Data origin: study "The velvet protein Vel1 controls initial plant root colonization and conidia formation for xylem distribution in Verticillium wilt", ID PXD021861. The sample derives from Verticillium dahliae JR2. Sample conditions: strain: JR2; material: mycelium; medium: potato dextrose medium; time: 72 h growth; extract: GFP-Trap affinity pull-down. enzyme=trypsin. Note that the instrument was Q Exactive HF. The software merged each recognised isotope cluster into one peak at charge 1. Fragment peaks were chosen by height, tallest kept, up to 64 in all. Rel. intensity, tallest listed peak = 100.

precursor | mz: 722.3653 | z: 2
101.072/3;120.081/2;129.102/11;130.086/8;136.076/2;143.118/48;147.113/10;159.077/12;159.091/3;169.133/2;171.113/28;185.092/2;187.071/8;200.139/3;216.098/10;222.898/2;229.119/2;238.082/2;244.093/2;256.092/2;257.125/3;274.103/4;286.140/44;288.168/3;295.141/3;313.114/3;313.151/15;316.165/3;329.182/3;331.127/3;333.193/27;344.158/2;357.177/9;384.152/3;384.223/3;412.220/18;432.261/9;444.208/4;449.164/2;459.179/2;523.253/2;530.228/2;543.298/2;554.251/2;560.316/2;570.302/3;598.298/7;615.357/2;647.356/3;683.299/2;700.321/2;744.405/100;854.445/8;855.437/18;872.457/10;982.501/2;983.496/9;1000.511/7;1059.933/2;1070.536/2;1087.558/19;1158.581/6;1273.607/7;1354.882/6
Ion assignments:
m/z 147.113: y1 +K
m/z 333.193: y2 +W
m/z 432.261: y3 +V
m/z 560.316: y4 +Q
m/z 647.356: y5 +S
m/z 744.405: y6 +P
m/z 872.457: y7 +Q
m/z 1000.511: y8 +Q
m/z 1087.558: y9 +S
m/z 1158.581: y10 +A
m/z 1273.607: y11 +D
m/z 171.113: b2 +GI
m/z 286.140: b3 +D
m/z 357.177: b4 +A
m/z 444.208: b5 +S
m/z 700.321: b7 +QQ
m/z 129.102: y1-H2O
m/z 130.086: y1-NH3
m/z 316.165: y2-NH3
m/z 543.298: y4-NH3
m/z 854.445: y7-H2O
m/z 855.437: y7-NH3
m/z 982.501: y8-H2O
m/z 983.496: y8-NH3
m/z 1070.536: y9-NH3
m/z 554.251: b6-H2O
m/z 683.299: b7-NH3
m/z 143.118: a2
m/z 329.182: a4
m/z 159.077: AS internal
m/z 185.092: PS internal
m/z 187.071: DA internal
m/z 216.098: SQ internal
m/z 229.119: ID internal
m/z 256.092: DAS-H2O internal
m/z 257.125: QQ internal
m/z 274.103: DAS internal
m/z 295.141: QPS-H2O internal
m/z 313.151: QPS internal
m/z 344.158: SQQ internal
m/z 412.220: PSQV internal
m/z 598.298: PSQVW internal
m/z 101.072: imm(Q)
m/z 159.091: imm(W)
Leading candidate: GIDASQQPSQVWK
Confidence: 99%
Competing matches: -
Calculated monoisotopic mass: 1442.7154 Da; Backbone bonds with an ion: 11 of 12; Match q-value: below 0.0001; Protein's organism: Verticillium dahliae; Measured neutral mass: 1442.716 Da